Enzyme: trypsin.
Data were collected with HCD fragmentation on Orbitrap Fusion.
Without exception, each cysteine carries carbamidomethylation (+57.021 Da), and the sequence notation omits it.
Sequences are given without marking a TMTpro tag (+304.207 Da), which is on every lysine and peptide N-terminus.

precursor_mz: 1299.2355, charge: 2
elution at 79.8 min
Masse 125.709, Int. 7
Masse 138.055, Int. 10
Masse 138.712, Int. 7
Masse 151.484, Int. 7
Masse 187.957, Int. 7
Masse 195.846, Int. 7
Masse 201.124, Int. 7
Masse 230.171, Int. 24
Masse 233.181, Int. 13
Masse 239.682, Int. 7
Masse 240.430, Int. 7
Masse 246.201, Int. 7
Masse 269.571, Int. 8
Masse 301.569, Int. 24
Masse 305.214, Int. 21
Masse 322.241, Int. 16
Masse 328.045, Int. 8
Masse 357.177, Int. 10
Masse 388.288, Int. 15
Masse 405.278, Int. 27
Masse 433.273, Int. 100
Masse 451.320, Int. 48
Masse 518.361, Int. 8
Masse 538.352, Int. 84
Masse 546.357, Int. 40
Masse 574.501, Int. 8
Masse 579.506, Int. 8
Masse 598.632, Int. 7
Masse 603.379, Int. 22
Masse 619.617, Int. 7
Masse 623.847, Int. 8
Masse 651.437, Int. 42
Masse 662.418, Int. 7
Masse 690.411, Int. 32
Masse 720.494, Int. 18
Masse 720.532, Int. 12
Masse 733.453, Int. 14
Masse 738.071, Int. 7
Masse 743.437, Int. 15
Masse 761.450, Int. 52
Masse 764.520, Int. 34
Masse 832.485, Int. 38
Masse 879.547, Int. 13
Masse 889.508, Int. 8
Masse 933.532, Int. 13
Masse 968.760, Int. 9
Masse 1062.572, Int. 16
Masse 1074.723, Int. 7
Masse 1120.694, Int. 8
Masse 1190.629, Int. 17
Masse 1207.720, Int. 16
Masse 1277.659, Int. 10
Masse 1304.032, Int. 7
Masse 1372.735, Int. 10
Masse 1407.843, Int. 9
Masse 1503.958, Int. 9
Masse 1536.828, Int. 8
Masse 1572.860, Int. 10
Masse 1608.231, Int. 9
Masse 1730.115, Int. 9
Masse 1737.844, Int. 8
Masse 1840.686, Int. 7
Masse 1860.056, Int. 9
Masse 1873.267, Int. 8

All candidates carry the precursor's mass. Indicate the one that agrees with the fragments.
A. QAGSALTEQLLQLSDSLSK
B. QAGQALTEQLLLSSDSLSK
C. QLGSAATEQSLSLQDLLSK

C. Count the b and y ions that match: 9 for A, 4 for B and 18 for C.

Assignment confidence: firm
Assignments:
451.320  y1
538.352  y2
651.437  y3
764.520  y4
879.547  y5
1120.694  y7
1207.720  y8
1407.843  y10
433.273  b1
546.357  b2
603.379  b3
690.411  b4
761.450  b5
832.485  b6
933.532  b7
1062.572  b8
1190.629  b9
1277.659  b10
743.437  b5-H2O
1372.735  b11-H2O
1572.860  b13-H2O
405.278  a1
518.361  a2
662.418  a4
733.453  a5
201.124  int(SL)
357.177  int(LQD)
305.214  cleaved tag